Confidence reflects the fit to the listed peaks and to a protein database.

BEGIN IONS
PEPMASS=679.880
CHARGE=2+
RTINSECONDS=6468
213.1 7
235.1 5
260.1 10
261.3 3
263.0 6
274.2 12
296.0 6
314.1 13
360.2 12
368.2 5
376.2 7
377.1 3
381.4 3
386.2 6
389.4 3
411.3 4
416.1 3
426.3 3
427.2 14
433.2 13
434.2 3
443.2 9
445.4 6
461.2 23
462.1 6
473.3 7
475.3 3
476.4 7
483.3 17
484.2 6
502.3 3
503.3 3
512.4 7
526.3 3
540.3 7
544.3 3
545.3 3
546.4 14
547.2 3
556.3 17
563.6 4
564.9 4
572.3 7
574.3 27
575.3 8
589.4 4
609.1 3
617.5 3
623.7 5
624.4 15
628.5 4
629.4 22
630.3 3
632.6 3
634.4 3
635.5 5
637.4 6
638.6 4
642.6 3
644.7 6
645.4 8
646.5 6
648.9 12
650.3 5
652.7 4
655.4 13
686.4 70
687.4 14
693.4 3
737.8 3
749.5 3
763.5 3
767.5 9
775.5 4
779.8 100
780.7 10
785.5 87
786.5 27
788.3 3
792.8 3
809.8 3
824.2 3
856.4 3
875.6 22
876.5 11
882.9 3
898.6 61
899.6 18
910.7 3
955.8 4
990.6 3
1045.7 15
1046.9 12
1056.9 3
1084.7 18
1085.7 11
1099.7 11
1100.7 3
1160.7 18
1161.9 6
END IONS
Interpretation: TPDFIVPLTDLK
Confidence: very high, 99%
Mods: none
Calculated mass: 1357.7493 Da
Share of listed intensity explained: 52%
Species: Gallus gallus
Residues whose order the peaks leave open: T9-D10, L11-K12
Ions assigned: 260.1 [y2], 476.4 [y4], 589.4 [y5], 686.4 [y6], 785.5 [y7], 898.6 [y8], 1045.7 [y9], 1160.7 [y10], 629.4 [y11++], 314.1 [b3], 461.2 [b4], 574.3 [b5], 1099.7 [b10], 767.5 [y7-H2O], 443.2 [b4-H2O], 556.3 [b5-H2O], 655.4 [b6-H2O], 433.2 [a4], 546.4 [a5], 645.4 [a6], 462.1 [b4 isotope], 575.3 [b5 isotope], 687.4 [y6 isotope], 786.5 [y7 isotope], 899.6 [y8 isotope], 1046.9 [y9 isotope], 1100.7 [b10 isotope], 1161.9 [y10 isotope]

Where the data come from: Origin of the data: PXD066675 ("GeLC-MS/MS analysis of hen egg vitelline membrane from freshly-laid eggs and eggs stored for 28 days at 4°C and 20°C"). Taxonomy: Gallus gallus. Conditions of this sample: strain: Lohmann Tradition laying hens; material: egg vitelline membrane; time: 0 days (freshly laid); treatment: none (freshly laid). Proteins were digested with trypsin. Measurements were performed with LTQ Orbitrap Velos as the instrument. Fragment m/z values are accurate only to about 0.5.